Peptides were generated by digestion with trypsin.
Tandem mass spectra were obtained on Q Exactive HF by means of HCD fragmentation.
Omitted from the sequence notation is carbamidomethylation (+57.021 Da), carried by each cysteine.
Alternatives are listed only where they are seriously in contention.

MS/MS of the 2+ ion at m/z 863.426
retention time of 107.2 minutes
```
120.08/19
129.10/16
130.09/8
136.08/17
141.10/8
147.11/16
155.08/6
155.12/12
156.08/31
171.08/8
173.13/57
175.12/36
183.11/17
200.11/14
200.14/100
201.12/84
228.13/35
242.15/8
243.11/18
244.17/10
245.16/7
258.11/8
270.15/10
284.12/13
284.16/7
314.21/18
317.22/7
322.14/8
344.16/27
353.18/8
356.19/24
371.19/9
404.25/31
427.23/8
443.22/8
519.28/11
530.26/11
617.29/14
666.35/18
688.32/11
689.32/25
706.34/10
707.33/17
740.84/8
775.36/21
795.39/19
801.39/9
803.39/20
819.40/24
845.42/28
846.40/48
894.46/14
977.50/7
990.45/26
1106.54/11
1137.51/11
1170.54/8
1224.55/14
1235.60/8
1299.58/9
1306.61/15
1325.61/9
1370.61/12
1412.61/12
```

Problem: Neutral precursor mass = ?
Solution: 1724.837 Da = 2 × (m/z − 1.00728).

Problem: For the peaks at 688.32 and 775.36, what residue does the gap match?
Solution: Delta = 87.04; match: serine (S) (residue mass 87.03).

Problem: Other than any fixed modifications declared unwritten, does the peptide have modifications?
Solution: None.

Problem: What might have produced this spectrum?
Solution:
#1 SLLSTSFSQSASSVTSH [90%]

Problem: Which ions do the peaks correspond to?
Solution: y(1) +H = 156.08, y(2) +S = 243.11, y(3) +T = 344.16, y(4) +V = 443.22, y(5) +S = 530.26, y(6) +S = 617.29, y(7) +A = 688.32, y(8) +S = 775.36, y(10) +SQ = 990.45, y(11) +F = 1137.51, y(12) +S = 1224.55, y(13) +T = 1325.61, y(14) +S = 1412.61, b(2) +SL = 201.12, b(3) +L = 314.21, b(2)-H2O = 183.11, a(2) = 173.13, internal-SFS = 322.14, immonium F = 120.08